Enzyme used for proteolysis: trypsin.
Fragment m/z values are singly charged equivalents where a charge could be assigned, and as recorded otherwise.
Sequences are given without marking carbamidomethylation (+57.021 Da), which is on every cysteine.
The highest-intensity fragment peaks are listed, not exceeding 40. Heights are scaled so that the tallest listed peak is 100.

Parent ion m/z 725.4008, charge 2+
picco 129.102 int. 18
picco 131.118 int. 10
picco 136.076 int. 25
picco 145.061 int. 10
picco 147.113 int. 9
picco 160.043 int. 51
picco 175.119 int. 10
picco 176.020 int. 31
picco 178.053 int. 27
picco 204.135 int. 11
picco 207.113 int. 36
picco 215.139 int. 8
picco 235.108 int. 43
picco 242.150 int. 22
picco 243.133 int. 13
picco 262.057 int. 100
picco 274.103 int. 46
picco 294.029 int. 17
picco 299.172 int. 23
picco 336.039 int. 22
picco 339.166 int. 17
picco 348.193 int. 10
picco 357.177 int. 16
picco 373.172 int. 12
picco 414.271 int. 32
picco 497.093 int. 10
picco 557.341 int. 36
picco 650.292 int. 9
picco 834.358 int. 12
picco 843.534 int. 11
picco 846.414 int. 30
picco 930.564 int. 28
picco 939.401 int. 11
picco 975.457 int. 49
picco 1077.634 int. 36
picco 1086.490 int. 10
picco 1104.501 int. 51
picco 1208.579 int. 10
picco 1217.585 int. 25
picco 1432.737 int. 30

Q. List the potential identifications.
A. SGEVFSSTLKPIGK
Confidence in the match: firm, 99%
Other contenders: none found

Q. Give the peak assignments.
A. y1-H2O+ at 129.102; b2+ at 145.061; y1+ at 147.113; y2+ at 204.135; b3+ at 274.103; b4+ at 373.172; y4+ at 414.271; y8+ at 843.534; y9+ at 930.564; y10+ at 1077.634

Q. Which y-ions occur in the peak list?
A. y1, y2, y4, y8, y9 and y10.

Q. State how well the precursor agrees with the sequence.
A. The calculated m/z is 725.4010, so the error is -0.3 ppm.

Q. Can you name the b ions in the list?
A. b2, b3 and b4.